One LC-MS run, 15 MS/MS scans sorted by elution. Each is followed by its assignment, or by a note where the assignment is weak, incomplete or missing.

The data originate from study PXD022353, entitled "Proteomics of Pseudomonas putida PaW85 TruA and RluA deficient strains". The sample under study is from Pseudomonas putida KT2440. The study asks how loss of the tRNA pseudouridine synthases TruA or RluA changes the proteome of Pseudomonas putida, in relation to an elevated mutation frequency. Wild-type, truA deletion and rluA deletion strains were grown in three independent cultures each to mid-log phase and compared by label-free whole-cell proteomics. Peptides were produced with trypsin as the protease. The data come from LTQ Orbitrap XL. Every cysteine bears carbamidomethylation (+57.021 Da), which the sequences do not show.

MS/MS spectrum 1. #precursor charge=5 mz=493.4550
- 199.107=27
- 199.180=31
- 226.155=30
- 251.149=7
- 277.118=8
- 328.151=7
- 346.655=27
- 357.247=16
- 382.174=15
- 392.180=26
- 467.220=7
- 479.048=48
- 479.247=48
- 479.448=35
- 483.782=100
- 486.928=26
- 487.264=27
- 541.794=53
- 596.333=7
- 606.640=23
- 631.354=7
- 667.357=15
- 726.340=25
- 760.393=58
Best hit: APEGEAAHAVAPAAHPVRDEEPKL picked at isotope +1
ID confidence: 0.60
Next best: another sequence or form (prob. 0.40)
Fragment matches: 357.247: y3; 382.174: b8++; 467.220: b10++; 479.048: y23^5; 479.247: y23^5 M+1; 479.448: y23^5 M+2; 486.928: y13+++; 487.264: y13+++ M+1; 541.794: y9++

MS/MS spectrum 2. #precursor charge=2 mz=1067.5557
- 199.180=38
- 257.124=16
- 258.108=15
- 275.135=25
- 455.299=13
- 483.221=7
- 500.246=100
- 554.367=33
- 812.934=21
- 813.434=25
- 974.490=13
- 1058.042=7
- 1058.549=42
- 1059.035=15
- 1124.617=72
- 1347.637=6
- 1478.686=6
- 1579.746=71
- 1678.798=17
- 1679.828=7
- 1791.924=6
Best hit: GKGVLVTMNDEIQSGRDVSK picked at isotope +1
ID confidence: 0.90
Next best: none
PTMs: none
Calculated monoisotopic mass: 2132.0896 Da
Order not fixed by the main ion series: G1-K2, G3-V4, N9-K20
Fragment matches: 455.299: b5; 554.367: b6; 974.490: y18++; 1058.042: p-H2O++; 1058.549: p-NH3++; 1347.637: y12; 1478.686: y13; 1579.746: y14; 1678.798: y15; 1791.924: y16

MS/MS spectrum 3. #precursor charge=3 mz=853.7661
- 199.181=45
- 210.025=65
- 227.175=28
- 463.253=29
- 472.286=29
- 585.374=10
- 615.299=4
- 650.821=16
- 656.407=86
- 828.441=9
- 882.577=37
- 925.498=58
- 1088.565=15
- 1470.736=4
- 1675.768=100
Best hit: AGALMDQAVRTDAAVYPPQEVLDK picked at isotope +1
ID confidence: 0.60
Next best: another sequence or form (prob. 0.40)
Fragment matches: 463.253: y8++; 615.299: b12++; 650.821: b13++; 828.441: y7; 925.498: y8; 1088.565: y9; 1470.736: b15

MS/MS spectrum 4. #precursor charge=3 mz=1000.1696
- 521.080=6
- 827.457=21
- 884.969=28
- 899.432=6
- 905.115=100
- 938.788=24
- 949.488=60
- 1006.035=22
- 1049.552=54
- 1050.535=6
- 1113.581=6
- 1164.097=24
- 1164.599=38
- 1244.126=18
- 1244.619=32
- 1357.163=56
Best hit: ALTPECTQSIEN(+0.98)DVLMIENRPINALR
ID confidence: 0.80
Next best: ALTPECTQSIENDVLMIEN(+0.98)RPINALR (prob. 0.05); another sequence or form (prob. 0.15)
The site of the modification is ambiguous.
Fragment matches, taking the likeliest candidate: 827.457: y14++; 884.969: y15++; 905.115: y23+++; 938.788: y24+++; 949.488: y16++; 1006.035: y17++; 1049.552: y18++; 1113.581: y19++; 1164.097: y20++; 1164.599: y20++ M+1; 1244.126: y21++; 1244.619: y21++ M+1; 1357.163: y23++

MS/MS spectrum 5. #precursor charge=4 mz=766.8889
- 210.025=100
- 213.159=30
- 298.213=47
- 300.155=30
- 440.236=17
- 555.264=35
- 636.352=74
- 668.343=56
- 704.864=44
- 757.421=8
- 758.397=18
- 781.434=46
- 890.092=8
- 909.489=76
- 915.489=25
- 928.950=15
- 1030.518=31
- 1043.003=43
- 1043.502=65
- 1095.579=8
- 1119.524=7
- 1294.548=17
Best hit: IAIVYGYPERGDDGAIYNSVQLIDAHGR picked at isotope +2
ID confidence: 0.85
Next best: another sequence or form (prob. 0.15)
PTMs: none
Calculated monoisotopic mass: 3061.5257 Da
Order not fixed by the main ion series: I1-I3, V4-N18, S19-V20, A25-R28
Fragment matches: 298.213: b3; 300.155: internal IDA; 440.236: y4; 555.264: y5; 668.343: y6; 781.434: y7; 909.489: y8; 1095.579: y10

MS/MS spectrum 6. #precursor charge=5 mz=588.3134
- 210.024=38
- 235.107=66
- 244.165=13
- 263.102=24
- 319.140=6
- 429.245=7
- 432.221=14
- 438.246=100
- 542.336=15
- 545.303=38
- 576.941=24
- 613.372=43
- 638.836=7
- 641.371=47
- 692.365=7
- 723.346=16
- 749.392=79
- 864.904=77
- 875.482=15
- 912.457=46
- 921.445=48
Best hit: AGHSLFISTHHDAAPADLIAAGAVALANPK picked at isotope +1
ID confidence: 0.25
Next best: AGHSIFISTHHDAAPADLIAAGAVALANPK picked at isotope +1 (prob. 0.25); AGHSIFVSTHHEAAPADLIAAGAVALANPK picked at isotope +1 (prob. 0.10); another sequence or form (prob. 0.40)
Fragment matches, taking the likeliest candidate: 244.165: y2; 429.245: y4; 542.336: y5; 576.941: b17+++; 613.372: y6; 723.346: b14++; 864.904: b17++; 912.457: b18-H2O++; 921.445: b18++

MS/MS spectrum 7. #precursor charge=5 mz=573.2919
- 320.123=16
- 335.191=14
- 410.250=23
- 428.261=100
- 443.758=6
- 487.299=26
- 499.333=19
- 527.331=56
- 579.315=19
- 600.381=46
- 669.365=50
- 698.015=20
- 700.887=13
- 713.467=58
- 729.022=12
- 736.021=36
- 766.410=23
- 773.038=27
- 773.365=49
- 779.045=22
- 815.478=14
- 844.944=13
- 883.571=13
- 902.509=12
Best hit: ARVTVEDCLEHVDNRFELVMLSTK picked at isotope +1
ID confidence: 0.90
Next best: none
PTMs: only the fixed ones
Calculated monoisotopic mass: 2860.4211 Da
Order not fixed by the main ion series: A1-T4, D7-E10, H11-D13, N14-V19, M20-L21, S22-K24
Fragment matches: 335.191: y3; 410.250: b4-H2O; 428.261: b4; 499.333: a5; 527.331: b5; 579.315: y5; 669.365: y11++; 736.021: y18+++; 779.045: y19+++; 844.944: y14++; 902.509: y8-H2O

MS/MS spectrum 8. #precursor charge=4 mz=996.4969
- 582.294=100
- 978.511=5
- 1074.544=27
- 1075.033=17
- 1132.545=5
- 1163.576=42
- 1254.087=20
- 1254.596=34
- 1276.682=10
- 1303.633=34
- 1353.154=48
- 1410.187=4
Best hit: HNLALGGSVENAIVVDEDGVLNEDGLRYEDEFVKHK picked at isotope +2
ID confidence: 0.60
Next best: another sequence or form (prob. 0.40)
Fragment matches: 582.294: b12++; 978.511: b10; 1074.544: y18++; 1163.576: b12; 1254.087: y21++; 1254.596: y21++ M+1; 1276.682: b13; 1303.633: y22++; 1353.154: y23++

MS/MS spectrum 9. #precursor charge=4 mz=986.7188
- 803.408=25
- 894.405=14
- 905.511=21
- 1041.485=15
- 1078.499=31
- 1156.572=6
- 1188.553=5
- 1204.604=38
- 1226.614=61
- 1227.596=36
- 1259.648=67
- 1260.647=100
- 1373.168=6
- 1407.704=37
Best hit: SPDHCLALFFMDTPPEDHRHFDTSALPQYGTLVK picked at isotope +1
ID confidence: 0.60
Next best: another sequence or form (prob. 0.40)
Fragment matches: 803.408: y21+++; 905.511: y8; 1041.485: b9; 1188.553: b10; 1204.604: y21++

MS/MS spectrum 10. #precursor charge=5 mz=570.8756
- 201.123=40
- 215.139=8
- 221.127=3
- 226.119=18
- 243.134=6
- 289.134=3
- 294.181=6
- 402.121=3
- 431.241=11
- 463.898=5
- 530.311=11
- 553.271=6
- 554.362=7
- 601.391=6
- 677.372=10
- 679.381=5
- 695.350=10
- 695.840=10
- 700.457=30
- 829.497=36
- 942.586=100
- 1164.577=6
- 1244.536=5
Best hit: WFNDEKGYGFITPQSGDDLFVHFK picked at isotope +3
ID confidence: 0.90
Next best: none
PTMs: none
Calculated monoisotopic mass: 2846.3340 Da
Order not fixed by the main ion series: W1-F10, I11-T12, P13-Q14, S15-L19, F23-K24
Fragment matches: 294.181: y2; 431.241: y3; 463.898: y12+++; 530.311: y4; 677.372: y5; 695.350: y12++; 1164.577: y10; 1244.536: b10

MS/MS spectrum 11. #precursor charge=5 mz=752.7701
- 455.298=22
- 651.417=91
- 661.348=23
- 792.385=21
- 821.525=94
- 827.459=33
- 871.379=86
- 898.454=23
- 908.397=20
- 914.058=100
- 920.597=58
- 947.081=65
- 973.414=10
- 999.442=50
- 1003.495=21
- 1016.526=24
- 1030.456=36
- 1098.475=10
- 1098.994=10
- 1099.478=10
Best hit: KVNIPVLGVVENMAVHICSNCGHAEHLFGEGGGEK picked at isotope +1
ID confidence: 0.55
Next best: another sequence or form (prob. 0.45)
Fragment matches: 455.298: b4; 651.417: b6; 821.525: b8; 914.058: y25+++; 920.597: b9; 947.081: y26+++; 973.414: y18++; 1098.475: y20++

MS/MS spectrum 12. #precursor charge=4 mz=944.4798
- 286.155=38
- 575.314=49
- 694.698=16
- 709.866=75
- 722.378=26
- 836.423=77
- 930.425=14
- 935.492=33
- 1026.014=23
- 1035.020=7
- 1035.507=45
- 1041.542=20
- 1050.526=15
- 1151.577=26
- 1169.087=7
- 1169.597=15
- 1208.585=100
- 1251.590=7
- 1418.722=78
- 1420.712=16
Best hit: WVPLMMEGRDPNQKLAVTWTPIGTDVNFGEITR picked at isotope +3
ID confidence: 0.40
Next best: WVPLMMEGRDPNQKLAVTWTPLGTDVNFGEITR picked at isotope +3 (prob. 0.40); WVPLMMEGRDPN(+0.98)QKLAVTWTPIGTDVNFGEITR picked at isotope +2 (prob. 0.10); another sequence or form (prob. 0.10)
Fragment matches, taking the likeliest candidate: 286.155: b2; 575.314: y5; 709.866: y13++; 722.378: y6; 836.423: y7; 935.492: y8; 1050.526: y9; 1151.577: y10; 1169.087: b20-NH3++; 1169.597: b20-NH3++ M+1; 1208.585: y11; 1418.722: y13

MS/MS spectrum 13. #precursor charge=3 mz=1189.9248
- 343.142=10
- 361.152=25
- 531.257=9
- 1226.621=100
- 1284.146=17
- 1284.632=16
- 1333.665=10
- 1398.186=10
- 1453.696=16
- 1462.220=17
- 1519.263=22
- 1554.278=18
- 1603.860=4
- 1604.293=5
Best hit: CSIVAIQEVDPQETNKYGVIAGEMIRDDIFR picked at isotope +1
ID confidence: 0.90
Next best: none
PTMs: only the fixed ones
Calculated monoisotopic mass: 3565.7545 Da
Order not fixed by the main ion series: C1-I3, P11-R31
Fragment matches: 343.142: b3-H2O; 361.152: b3; 531.257: b5; 1226.621: y21++; 1284.146: y22++; 1333.665: y23++; 1398.186: y24++; 1453.696: y25-NH3++; 1462.220: y25++; 1554.278: y27++

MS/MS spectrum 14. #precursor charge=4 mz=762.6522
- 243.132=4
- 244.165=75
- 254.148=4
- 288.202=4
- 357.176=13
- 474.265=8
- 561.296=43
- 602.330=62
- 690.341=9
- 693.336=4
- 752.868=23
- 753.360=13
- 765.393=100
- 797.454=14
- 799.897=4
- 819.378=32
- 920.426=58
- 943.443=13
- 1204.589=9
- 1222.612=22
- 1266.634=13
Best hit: QGQVLTGLTTEQVNELIADGTIYGGMLPK picked at isotope +1
ID confidence: 0.60
Next best: another sequence or form (prob. 0.40)
Fragment matches: 243.132: internal EL; 244.165: y2; 357.176: internal EQV; 602.330: y6; 765.393: y7; 797.454: b8; 1204.589: y12-H2O; 1222.612: y12

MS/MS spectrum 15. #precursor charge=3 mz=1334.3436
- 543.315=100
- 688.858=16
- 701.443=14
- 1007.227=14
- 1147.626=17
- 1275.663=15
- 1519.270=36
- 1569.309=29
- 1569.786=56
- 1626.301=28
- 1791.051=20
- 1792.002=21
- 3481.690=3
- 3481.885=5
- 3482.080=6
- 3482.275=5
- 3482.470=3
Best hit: AVSIDYTLTNDAGETIDSSAGGAPLVYLHGAGN(+0.98)IIPGLEK
ID confidence: 0.45
Next best: another sequence or form (prob. 0.55)
Fragment matches: 543.315: y5; 1519.270: y31++; 1569.786: y32++; 1792.002: y17